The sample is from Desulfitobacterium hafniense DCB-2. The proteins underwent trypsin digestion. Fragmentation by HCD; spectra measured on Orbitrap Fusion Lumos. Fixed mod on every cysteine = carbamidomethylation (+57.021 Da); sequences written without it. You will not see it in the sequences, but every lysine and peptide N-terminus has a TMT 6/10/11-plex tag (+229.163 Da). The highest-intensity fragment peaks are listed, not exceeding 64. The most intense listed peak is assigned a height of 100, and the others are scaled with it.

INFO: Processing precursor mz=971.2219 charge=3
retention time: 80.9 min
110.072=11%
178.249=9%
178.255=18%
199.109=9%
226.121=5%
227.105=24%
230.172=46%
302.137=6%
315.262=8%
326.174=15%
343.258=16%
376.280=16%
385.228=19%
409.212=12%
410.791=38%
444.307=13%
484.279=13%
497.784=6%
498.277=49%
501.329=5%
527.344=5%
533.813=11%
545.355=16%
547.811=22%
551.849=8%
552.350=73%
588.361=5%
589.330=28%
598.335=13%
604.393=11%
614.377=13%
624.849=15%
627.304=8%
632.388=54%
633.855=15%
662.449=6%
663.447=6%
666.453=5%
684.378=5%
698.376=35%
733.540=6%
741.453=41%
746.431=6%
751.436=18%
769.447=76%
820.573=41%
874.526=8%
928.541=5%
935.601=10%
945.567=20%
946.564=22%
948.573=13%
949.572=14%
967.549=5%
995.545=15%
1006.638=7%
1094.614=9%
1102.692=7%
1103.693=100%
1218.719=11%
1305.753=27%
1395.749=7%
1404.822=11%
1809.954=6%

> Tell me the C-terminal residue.
Lysine, K.

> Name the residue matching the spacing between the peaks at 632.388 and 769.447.
The gap equals 137.059 and corresponds to histidine (H), which has a residue mass of 137.059.

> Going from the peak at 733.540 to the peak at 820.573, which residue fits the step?
The match is serine (S): gap 87.033, residue mass 87.032.

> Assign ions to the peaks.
[(110.072, "imm H"), (226.121, "PQ internal"), (230.172, "whole tag"), (302.137, "TAE internal"), (315.262, "a1"), (343.258, "b1"), (376.280, "y1"), (385.228, "b5 2+"), (410.791, "y3 2+"), (444.307, "b2"), (497.784, "b7 2+"), (527.344, "b3-H2O"), (545.355, "b3"), (552.350, "y6 2+"), (589.330, "b9-NH3 2+"), (604.393, "a4"), (614.377, "b4-H2O"), (624.849, "b10-NH3 2+"), (632.388, "b4"), (733.540, "y2"), (741.453, "a5"), (751.436, "b5-H2O"), (769.447, "b5"), (820.573, "y3"), (935.601, "y4"), (1006.638, "y5"), (1103.693, "y6"), (1218.719, "y7"), (1305.753, "y8"), (1404.822, "y9")]

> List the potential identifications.
LTTSHPQVTAELVSDPADSKK
Probability: 99%

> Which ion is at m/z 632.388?
That's b4 at m/z 632.388, in other words the first 4 residues (LTTS), charge 1+.

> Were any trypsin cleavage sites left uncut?
1 missed, following K20.

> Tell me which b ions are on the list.
b1, b2, b3, b4, b5 and b7.

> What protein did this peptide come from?
Putative cell wall binding repeat 2-containing protein (Dhaf_4483, B8FWI6), residues 564 to 584.